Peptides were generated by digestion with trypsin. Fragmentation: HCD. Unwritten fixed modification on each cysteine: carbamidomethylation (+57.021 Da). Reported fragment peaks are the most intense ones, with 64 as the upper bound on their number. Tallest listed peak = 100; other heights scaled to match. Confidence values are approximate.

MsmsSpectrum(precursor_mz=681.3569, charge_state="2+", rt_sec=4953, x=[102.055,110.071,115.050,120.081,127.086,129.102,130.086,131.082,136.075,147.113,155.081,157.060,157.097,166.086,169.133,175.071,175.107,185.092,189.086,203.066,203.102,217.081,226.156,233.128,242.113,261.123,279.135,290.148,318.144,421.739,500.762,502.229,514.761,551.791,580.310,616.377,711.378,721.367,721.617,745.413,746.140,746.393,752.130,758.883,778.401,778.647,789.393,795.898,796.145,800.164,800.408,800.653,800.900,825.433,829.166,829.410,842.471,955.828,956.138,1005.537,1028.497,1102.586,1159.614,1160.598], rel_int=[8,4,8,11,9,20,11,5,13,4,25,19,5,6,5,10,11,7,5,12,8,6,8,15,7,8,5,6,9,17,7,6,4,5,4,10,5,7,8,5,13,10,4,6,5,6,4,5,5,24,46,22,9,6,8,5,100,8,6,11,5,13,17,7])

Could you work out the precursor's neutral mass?
That works out to 1360.699 Da: (m/z − 1.00728) × 2.

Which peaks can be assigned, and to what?
102.055: Imm-E
136.075: Imm-Y
175.107: a2
185.092: b2-H2O
203.102: b2
242.113: b3-H2O
318.144: int(GPY)
421.739: y7^2
502.229: b5-H2O
551.791: y9^2
580.310: y10^2
616.377: y5
711.378: int(PETRQV)
745.413: y6
825.433: y7-NH3
842.471: y7
1005.537: y8
1102.586: y9
1159.614: y10

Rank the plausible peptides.
  TTGPYPETRQVI: very high, 99%

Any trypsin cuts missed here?
1 in total, after R9.

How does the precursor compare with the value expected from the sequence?
The computed m/z is 681.3566; the error is therefore +0.4 ppm.

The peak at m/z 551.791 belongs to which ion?
m/z 551.791 represents y9^2, namely the last 9 residues (PYPETRQVI), charge 2+.